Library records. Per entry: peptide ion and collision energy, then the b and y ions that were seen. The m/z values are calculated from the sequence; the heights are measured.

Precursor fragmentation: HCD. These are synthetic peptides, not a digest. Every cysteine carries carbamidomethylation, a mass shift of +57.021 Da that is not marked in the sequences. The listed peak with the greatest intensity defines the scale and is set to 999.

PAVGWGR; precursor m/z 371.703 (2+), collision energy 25
BEGIN PEAKS
[169.097,539] = b2
[175.119,30] = y1
[232.140,30] = y2
[268.166,80] = b3
[325.187,20] = b4
[418.220,60] = y3
[475.241,579] = y4
[574.310,999] = y5
[645.347,849] = y6
END PEAKS

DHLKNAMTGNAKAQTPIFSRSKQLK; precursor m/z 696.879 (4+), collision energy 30
BEGIN PEAKS
[147.113,421] = y1
[253.093,999] = b2
[260.197,158] = y2
[366.177,473] = b3
[541.756,53] = b10^2
[544.658,158] = y14^3
[577.275,53] = b11^2
[602.364,210] = y10^2
[641.322,105] = b12^2
[652.888,105] = y11^2
[659.041,105] = y18^3
[679.352,105] = b6
[716.917,210] = y12^2
[752.436,631] = y13^2
[764.414,315] = y21^3
[791.394,105] = b15^2
[807.113,473] = y22^3
[810.393,105] = b7
[816.483,263] = y14^2
[842.440,158] = b23^3
[844.807,421] = y23^3
[852.002,105] = y15^2
[880.134,105] = b24^3
[937.534,210] = y17^2
[988.058,158] = y18^2
[993.584,105] = y8
[1203.721,105] = y10
END PEAKS

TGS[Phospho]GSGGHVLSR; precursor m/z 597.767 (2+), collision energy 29
BEGIN PEAKS
[159.076,190] = b2
[175.119,230] = y1
[262.151,529] = y2
[326.075,120] = b3
[334.696,50] = y6^2
[363.206,190] = y7^2
[375.235,799] = y3
[406.722,170] = y8^2
[435.233,779] = y9^2
[474.303,559] = y4
[518.732,330] = y10^2
[547.243,80] = y11^2
[611.362,330] = y5
[668.384,350] = y6
[721.230,100] = b8
[725.405,999] = y7
[812.437,480] = y8
[820.299,130] = b9
[869.459,709] = y9
[933.383,80] = b10
END PEAKS

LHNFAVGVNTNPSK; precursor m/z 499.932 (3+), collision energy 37
BEGIN PEAKS
[147.113,120] = y1
[234.145,170] = y2
[251.150,450] = b2
[292.153,20] = b5^2
[331.198,999] = y3
[365.193,340] = b3
[445.241,180] = y4
[512.262,350] = b4
[546.288,190] = y5
[583.299,509] = b5
[584.299,150] = b11^2
[660.331,609] = y6
[682.367,70] = b6
[739.389,230] = b7
[759.400,60] = y7
[816.421,210] = y8
[838.457,30] = b8
[915.489,30] = y9
END PEAKS

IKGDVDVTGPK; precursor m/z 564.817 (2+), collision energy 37
BEGIN PEAKS
[147.113,30] = y1
[242.186,60] = b2
[244.166,180] = y2
[301.187,340] = y3
[402.235,340] = y4
[414.235,10] = b4
[501.303,180] = y5
[508.275,420] = y10^2
[616.330,120] = y6
[715.398,170] = y7
[830.425,100] = y8
[887.447,999] = y9
[1015.542,80] = y10
END PEAKS

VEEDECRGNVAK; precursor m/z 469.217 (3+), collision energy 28
BEGIN PEAKS
[147.113,90] = y1
[218.150,70] = y2
[229.118,160] = b2
[402.711,40] = y7^2
[467.232,100] = y8^2
[488.283,10] = y5
[524.746,110] = y9^2
[589.267,879] = y10^2
[653.788,999] = y11^2
[1089.427,10] = b9
END PEAKS

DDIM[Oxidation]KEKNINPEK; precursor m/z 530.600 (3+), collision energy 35
BEGIN PEAKS
[147.113,559] = y1
[187.108,30] = y3^2
[231.061,450] = b2
[244.129,30] = y4^2
[276.155,70] = y2
[300.671,10] = y5^2
[344.145,220] = b3
[373.208,999] = y3
[421.740,80] = y7^2
[438.710,20] = b7^2
[486.261,100] = y8^2
[487.251,440] = y4
[491.181,100] = b4
[495.732,110] = b8^2
[550.309,340] = y9^2
[552.274,80] = b9^2
[600.335,240] = y5
[609.295,110] = b10^2
[623.827,569] = y10^2
[657.822,20] = b11^2
[680.369,330] = y11^2
[714.378,340] = y6
[722.343,50] = b12^2
[737.882,80] = y12^2
[748.318,60] = b6
[842.473,110] = y7
[876.413,40] = b7
[971.516,110] = y8
[990.456,20] = b8
[1099.611,50] = y9
END PEAKS

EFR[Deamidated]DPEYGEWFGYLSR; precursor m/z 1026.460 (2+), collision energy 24
BEGIN PEAKS
[175.119,40] = y1
[262.151,240] = y2
[277.118,90] = b2
[375.235,330] = y3
[434.203,240] = b3
[538.298,50] = y4
[549.230,210] = b4
[595.320,430] = y5
[742.388,300] = y6
[752.349,679] = y12^2
[809.862,120] = y13^2
[888.405,120] = y14^2
[928.468,390] = y7
[938.389,140] = b7
[1057.510,100] = y8
[1114.532,739] = y9
[1124.453,40] = b9
[1277.595,290] = y10
[1406.638,40] = y11
[1457.601,30] = b11
[1503.690,999] = y12
[1618.717,350] = y13
END PEAKS

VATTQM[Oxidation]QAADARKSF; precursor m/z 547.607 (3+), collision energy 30
BEGIN PEAKS
[166.086,140] = y1
[171.113,370] = b2
[253.118,30] = y2
[272.160,70] = b3
[304.679,160] = y5^2
[397.711,30] = y7^2
[433.230,40] = y8^2
[497.259,40] = y9^2
[570.777,160] = y10^2
[608.352,130] = y5
[634.806,220] = y11^2
[685.330,400] = y12^2
[723.378,110] = y6
[735.854,999] = y13^2
[771.372,529] = y14^2
[794.416,190] = y7
[865.453,110] = y8
[993.511,90] = y9
[1140.547,40] = y10
END PEAKS

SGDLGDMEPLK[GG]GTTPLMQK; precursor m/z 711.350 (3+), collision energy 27
BEGIN PEAKS
[145.061,160] = b2
[147.113,130] = y1
[260.088,939] = b3
[275.171,90] = y2
[373.172,90] = b4
[406.212,120] = y3
[430.193,60] = b5
[519.296,40] = y4
[545.220,60] = b6
[559.305,200] = y9^2
[616.349,609] = y5
[664.374,999] = y11^2
[676.261,50] = b7
[717.396,220] = y6
[794.415,70] = y13^2
[805.303,180] = b8
[818.444,140] = y7
[851.929,60] = y14^2
[875.466,849] = y8
[880.440,440] = y15^2
[936.982,100] = y16^2
[994.495,70] = y17^2
[1015.440,100] = b10
[1117.603,150] = y9
[1327.740,230] = y11
END PEAKS

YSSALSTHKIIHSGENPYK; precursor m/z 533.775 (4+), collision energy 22
BEGIN PEAKS
[251.103,196] = b2
[522.759,20] = y9^2
[537.614,39] = y14^3
[537.942,39] = b15^3
[575.309,78] = y15^3
[598.988,98] = y16^3
[627.999,999] = y17^3
[657.009,666] = y18^3
[794.368,20] = y7
[805.918,20] = y14^2
[806.410,20] = b15^2
END PEAKS

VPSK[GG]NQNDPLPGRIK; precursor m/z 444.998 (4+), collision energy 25
BEGIN PEAKS
[147.113,20] = y1
[197.128,30] = b2
[260.841,10] = y7^3
[285.690,230] = y5^2
[320.674,10] = b5^2
[342.232,10] = y6^2
[390.758,260] = y7^2
[448.272,60] = y8^2
[473.319,40] = y4
[499.239,210] = b8^2
[505.293,70] = y9^2
[527.622,40] = y13^3
[547.765,80] = b9^2
[559.973,210] = y14^3
[569.322,20] = y10^2
[570.372,999] = y5
[604.307,20] = b10^2
[626.344,20] = y11^2
[640.341,20] = b5
[683.456,20] = y6
[768.400,10] = b6
[780.509,80] = y7
[997.470,20] = b8
END PEAKS

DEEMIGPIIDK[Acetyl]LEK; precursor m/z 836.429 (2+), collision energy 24
BEGIN PEAKS
[147.113,50] = y1
[245.077,120] = b2
[374.119,420] = b3
[499.300,10] = y8^2
[505.160,390] = b4
[527.811,10] = y9^2
[559.345,20] = y4
[584.353,20] = y10^2
[618.244,160] = b5
[649.873,40] = y11^2
[674.372,70] = y5
[675.265,70] = b6
[787.456,40] = y6
[997.593,340] = y8
[1054.614,999] = y9
[1167.698,230] = y10
[1298.739,70] = y11
[1427.781,10] = y12
END PEAKS